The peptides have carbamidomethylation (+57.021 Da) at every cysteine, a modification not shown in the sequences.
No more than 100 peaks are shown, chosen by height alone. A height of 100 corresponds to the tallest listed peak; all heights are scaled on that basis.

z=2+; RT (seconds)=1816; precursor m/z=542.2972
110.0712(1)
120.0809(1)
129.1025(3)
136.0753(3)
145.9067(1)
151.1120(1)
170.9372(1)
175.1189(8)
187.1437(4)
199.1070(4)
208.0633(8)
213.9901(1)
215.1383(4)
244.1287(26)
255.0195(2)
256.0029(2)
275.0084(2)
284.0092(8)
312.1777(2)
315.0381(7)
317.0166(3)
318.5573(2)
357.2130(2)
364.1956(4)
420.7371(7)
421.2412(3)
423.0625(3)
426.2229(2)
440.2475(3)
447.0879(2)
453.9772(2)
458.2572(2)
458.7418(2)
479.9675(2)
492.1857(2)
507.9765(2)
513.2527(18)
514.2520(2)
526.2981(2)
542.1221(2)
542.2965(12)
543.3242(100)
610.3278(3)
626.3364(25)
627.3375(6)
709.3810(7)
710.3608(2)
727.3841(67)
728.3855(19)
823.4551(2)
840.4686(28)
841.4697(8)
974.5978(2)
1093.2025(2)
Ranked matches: {"SGVITLSNHR": "very high, 99%"}
PTMs: none | Mass error: -3.1 ppm | Intensity explained: 58% | Protein: Protocadherin Fat 3 (FAT3, Q8TDW7) | Neutral mass: 1082.580 Da | Residues the ladder does not order: S1-V3
Assignments: y6 (727.38), y7 (840.47), b3 (244.13), y5 (626.34), y6 13C (728.39), y4 (513.25), parent++ (542.30), y1 (175.12), y7 13C (841.47), y7++ (420.74), y5 13C (627.34), y6++ (364.20), int IT-CO (187.14), int IT (215.14), b5-H2O (440.25), y7++ 13C (421.24), y2 (312.18), y4 13C (514.25), y6-NH3 (710.36), b5 (458.26), b4 (357.21), y3 (426.22), imm H (110.07)

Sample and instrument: The biological material was derived from Homo sapiens. Enzymatic digestion was performed using trypsin. The experiment used HCD for fragmentation.